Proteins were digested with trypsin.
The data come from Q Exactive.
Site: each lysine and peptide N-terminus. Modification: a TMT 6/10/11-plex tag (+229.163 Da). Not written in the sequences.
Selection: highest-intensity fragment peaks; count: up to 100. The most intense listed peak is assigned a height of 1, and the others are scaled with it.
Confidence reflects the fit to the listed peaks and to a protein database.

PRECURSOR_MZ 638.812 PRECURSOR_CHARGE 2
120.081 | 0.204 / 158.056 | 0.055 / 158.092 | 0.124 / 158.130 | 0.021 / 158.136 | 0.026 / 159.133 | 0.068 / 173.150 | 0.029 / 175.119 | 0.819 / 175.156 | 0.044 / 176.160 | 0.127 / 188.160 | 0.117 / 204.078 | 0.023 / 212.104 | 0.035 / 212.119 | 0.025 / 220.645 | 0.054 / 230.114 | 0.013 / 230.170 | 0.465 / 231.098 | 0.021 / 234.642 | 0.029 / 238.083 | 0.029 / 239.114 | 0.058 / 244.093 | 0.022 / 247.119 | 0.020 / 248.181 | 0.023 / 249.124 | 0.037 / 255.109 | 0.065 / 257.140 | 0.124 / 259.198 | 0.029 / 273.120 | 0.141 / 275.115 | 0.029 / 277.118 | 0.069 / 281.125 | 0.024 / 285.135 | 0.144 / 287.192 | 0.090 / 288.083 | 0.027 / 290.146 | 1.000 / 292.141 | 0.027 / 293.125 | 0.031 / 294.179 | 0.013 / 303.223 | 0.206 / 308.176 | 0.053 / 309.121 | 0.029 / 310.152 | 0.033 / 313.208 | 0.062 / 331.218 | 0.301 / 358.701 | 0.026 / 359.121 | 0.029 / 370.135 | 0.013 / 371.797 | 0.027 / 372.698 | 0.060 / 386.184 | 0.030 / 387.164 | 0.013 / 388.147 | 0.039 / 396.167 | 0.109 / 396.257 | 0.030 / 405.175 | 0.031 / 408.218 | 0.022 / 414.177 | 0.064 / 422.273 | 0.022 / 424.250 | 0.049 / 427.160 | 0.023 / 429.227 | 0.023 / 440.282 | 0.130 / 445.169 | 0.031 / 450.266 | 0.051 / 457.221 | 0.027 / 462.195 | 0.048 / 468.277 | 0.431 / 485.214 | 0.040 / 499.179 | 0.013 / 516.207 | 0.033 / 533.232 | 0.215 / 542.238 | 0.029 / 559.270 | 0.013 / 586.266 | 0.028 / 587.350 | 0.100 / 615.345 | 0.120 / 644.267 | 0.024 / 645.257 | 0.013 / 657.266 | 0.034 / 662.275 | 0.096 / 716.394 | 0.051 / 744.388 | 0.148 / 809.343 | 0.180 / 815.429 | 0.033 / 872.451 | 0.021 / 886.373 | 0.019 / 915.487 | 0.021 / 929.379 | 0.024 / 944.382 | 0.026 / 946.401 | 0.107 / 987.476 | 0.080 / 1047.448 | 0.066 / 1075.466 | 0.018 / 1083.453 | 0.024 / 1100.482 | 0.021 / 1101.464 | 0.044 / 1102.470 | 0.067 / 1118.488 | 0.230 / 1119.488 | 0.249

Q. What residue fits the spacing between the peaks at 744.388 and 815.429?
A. A residue mass of 71.037, that of alanine (A), matches the observed gap of 71.041.

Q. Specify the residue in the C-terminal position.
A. R (arginine).

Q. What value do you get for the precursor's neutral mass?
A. Using (m/z − 1.00728) × 2, the mass is 1275.609 Da.

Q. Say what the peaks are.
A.
- 120.081: imm. F
- 158.092: y1-NH3
- 175.119: y1
- 230.170: intact tag
- 244.093: internal AGD
- 249.124: internal FE-CO
- 257.140: internal HF-CO
- 273.120: y2-NH3
- 277.118: internal FE
- 285.135: internal HF
- 288.083: internal GDD
- 290.146: y2
- 303.223: a1
- 331.218: b1
- 359.121: internal AGDD
- 372.698: b4++
- 387.164: y3-H2O
- 388.147: y3-NH3
- 396.167: y7-H2O++
- 405.175: y3
- 408.218: b5++
- 414.177: internal HFE
- 440.282: a2
- 445.169: y4-NH3
- 450.266: b2-H2O
- 462.195: y4
- 468.277: b2
- 485.214: internal HFEA
- 516.207: y5-NH3
- 533.232: y5
- 587.350: a3
- 615.345: b3
- 644.267: y6-H2O
- 662.275: y6
- 716.394: a4
- 744.388: b4
- 809.343: y7
- 815.429: b5
- 872.451: b6
- 929.379: y8-NH3
- 946.401: y8
- 987.476: b7

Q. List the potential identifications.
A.
1. THFEAGDDR: 0.99

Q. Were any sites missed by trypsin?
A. None present.

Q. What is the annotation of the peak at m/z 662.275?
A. The ion at m/z 662.275 is y6, corresponding to the last 6 residues (EAGDDR), charge 1+.